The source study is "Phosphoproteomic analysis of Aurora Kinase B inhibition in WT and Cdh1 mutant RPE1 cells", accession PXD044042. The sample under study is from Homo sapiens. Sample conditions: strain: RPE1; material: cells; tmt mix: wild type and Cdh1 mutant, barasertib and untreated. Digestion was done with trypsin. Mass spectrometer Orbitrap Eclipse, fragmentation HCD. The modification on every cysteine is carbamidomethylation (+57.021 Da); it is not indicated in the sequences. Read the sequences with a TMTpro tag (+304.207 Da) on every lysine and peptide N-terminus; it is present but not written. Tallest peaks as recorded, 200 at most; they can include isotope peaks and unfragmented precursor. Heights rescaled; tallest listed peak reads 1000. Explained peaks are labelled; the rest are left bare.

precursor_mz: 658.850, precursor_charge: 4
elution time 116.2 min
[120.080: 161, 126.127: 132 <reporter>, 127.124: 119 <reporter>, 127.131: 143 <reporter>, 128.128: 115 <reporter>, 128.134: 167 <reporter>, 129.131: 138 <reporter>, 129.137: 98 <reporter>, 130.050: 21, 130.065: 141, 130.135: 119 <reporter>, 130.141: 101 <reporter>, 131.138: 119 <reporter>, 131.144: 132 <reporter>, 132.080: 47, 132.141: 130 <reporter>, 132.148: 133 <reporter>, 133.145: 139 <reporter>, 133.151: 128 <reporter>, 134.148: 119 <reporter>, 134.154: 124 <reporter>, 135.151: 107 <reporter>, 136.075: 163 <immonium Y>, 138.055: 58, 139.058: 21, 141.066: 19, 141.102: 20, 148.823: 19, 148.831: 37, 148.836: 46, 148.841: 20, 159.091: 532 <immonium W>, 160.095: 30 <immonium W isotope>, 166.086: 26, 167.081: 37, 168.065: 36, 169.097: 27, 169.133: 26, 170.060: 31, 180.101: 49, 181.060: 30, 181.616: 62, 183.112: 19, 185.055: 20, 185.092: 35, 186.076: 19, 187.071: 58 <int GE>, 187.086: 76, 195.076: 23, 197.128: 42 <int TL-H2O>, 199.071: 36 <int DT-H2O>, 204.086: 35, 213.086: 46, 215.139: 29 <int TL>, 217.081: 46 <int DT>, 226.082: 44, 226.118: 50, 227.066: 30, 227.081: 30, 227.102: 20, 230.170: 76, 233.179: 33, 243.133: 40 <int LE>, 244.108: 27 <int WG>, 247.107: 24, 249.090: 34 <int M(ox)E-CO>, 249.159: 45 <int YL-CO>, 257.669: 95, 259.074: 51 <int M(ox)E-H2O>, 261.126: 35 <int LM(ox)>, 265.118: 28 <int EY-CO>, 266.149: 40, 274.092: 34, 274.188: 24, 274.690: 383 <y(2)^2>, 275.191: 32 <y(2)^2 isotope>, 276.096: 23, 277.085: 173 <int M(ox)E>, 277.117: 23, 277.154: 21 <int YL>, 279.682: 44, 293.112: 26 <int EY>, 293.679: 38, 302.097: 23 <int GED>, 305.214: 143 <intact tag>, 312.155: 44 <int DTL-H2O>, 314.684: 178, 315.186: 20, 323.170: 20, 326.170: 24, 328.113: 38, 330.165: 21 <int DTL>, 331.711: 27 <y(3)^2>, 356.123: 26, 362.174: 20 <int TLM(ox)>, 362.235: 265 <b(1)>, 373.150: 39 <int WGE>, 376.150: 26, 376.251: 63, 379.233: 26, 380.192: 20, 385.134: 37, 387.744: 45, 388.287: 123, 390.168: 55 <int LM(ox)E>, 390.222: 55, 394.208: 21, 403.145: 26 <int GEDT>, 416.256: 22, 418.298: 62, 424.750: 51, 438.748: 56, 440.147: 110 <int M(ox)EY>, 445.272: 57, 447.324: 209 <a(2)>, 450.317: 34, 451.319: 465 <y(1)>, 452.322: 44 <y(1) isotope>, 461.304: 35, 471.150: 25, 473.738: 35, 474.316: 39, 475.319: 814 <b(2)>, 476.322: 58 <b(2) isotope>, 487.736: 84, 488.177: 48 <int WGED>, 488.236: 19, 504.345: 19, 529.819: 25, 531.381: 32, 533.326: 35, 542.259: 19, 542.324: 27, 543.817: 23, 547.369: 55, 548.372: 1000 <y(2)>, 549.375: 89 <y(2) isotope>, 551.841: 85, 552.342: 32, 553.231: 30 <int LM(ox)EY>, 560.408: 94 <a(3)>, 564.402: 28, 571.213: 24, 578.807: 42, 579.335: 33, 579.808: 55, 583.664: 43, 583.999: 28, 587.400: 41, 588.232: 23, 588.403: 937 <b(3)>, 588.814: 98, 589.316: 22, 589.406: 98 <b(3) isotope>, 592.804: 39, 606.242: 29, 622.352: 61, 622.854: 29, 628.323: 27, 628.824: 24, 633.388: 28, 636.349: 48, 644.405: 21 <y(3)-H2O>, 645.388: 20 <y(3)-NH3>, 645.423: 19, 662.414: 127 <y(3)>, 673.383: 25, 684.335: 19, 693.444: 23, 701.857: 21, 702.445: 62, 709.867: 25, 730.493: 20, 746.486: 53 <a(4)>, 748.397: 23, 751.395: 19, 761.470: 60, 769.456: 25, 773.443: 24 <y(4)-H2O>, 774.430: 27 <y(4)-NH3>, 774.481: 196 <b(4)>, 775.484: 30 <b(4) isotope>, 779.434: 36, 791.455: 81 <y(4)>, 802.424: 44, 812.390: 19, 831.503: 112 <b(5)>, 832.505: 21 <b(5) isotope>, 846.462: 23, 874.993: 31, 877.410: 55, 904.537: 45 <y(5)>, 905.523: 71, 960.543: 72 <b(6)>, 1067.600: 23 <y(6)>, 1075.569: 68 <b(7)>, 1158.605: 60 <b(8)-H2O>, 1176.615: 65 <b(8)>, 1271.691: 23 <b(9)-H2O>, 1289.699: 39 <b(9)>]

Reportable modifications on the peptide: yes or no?
Yes. What should be reported: oxidation on M10.

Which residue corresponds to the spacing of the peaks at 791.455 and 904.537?
The separation is 113.082, consistent with leucine or isoleucine (L/I) at residue mass 113.084.

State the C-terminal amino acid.
K (lysine).

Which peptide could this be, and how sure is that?
1) GIIWGEDTLM(ox)EYLENPK, probability 0.99